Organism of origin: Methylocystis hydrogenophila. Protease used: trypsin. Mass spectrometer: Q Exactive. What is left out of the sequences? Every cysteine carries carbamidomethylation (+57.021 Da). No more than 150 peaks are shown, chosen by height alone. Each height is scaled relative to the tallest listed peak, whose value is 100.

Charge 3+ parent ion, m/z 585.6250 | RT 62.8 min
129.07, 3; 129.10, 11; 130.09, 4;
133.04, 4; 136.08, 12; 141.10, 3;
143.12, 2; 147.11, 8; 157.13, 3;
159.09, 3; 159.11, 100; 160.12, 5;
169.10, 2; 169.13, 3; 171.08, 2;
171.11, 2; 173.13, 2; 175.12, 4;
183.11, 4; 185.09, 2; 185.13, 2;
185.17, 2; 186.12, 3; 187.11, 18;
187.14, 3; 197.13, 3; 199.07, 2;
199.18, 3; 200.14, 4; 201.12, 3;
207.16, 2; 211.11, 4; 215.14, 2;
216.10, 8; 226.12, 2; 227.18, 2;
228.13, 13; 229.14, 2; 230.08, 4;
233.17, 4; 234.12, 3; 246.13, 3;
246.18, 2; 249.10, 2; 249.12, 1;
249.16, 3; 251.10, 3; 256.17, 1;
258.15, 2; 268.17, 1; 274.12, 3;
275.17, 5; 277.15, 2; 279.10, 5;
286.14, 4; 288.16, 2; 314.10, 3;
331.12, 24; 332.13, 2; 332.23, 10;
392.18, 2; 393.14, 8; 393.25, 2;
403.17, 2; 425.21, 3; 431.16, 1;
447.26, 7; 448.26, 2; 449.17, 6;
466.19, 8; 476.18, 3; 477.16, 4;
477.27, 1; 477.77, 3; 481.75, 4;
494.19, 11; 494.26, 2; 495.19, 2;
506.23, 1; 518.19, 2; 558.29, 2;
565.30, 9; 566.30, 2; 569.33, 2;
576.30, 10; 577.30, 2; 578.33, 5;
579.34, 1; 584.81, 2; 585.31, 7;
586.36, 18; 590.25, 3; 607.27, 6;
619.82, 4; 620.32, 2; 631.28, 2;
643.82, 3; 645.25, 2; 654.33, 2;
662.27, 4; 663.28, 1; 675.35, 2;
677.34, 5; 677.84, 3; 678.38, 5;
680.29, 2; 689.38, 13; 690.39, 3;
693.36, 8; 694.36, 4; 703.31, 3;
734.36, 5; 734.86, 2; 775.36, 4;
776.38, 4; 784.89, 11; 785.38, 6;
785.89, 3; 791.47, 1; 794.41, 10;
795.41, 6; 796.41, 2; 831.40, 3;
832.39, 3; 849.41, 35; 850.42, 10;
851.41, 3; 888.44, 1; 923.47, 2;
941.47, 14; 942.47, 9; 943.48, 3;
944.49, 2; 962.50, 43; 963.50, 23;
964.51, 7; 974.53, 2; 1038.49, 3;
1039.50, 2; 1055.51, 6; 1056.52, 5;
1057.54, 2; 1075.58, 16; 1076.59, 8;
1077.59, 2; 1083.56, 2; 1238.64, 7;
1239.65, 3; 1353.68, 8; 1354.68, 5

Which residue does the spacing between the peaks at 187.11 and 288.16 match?
Here the gap is 101.05, a match for threonine (T) with its residue mass of 101.05.

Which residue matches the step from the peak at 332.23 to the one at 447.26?
The peaks are 115.03 apart, matching aspartate (D) with residue mass 115.03.

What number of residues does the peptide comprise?
Residues: 15.

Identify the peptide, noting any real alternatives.
SVTNDYIICLEDGKK (almost certain, 99%)

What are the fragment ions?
{"147.11": "y1", "332.23": "y3", "447.26": "y4", "576.30": "y5", "689.38": "y6", "849.41": "y7", "425.21": "y7^2", "962.50": "y8", "481.75": "y8^2", "1075.58": "y9", "1238.64": "y10", "619.82": "y10^2", "1353.68": "y11", "677.34": "y11^2", "734.36": "y12^2", "784.89": "y13^2", "187.11": "b2", "288.16": "b3", "680.29": "b6", "129.10": "y1-H2O", "130.09": "y1-NH3", "558.29": "y5-H2O", "831.40": "y7-H2O", "832.39": "y7-NH3", "169.10": "b2-H2O", "662.27": "b6-H2O", "775.36": "b7-H2O", "888.44": "b8-H2O", "159.11": "a2", "173.13": "int(VT-CO)", "183.11": "int(VT-H2O)", "186.12": "int(GK)", "199.18": "int(II-CO)", "201.12": "int(VT)", "216.10": "int(TN)", "227.18": "int(II)", "230.08": "int(ND)", "246.13": "int(IC-CO)", "249.16": "int(YI-CO)", "251.10": "int(DY-CO)", "274.12": "int(IC)", "277.15": "int(YI)", "279.10": "int(DY)", "331.12": "int(TND)", "392.18": "int(DYI)", "393.14": "int(NDY)", "403.17": "int(CLE)", "494.19": "int(TNDY)", "506.23": "int(NDYI)", "518.19": "int(CLED)", "133.04": "imm(C(cam))", "136.08": "imm(Y)", "160.12": "a2 M+1", "332.13": "int(TND) M+1", "448.26": "y4 M+1", "495.19": "int(TNDY) M+1", "577.30": "y5 M+1", "620.32": "y10^2 M+1", "663.28": "b6-H2O M+1", "677.84": "y11^2 M+1", "690.39": "y6 M+1", "734.86": "y12^2 M+1", "785.38": "y13^2 M+1", "785.89": "y13^2 M+2", "850.42": "y7 M+1", "851.41": "y7 M+2", "963.50": "y8 M+1", "964.51": "y8 M+2", "1076.59": "y9 M+1", "1077.59": "y9 M+2", "1239.65": "y10 M+1", "1354.68": "y11 M+1"}

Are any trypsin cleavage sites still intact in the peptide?
1 found, after K14.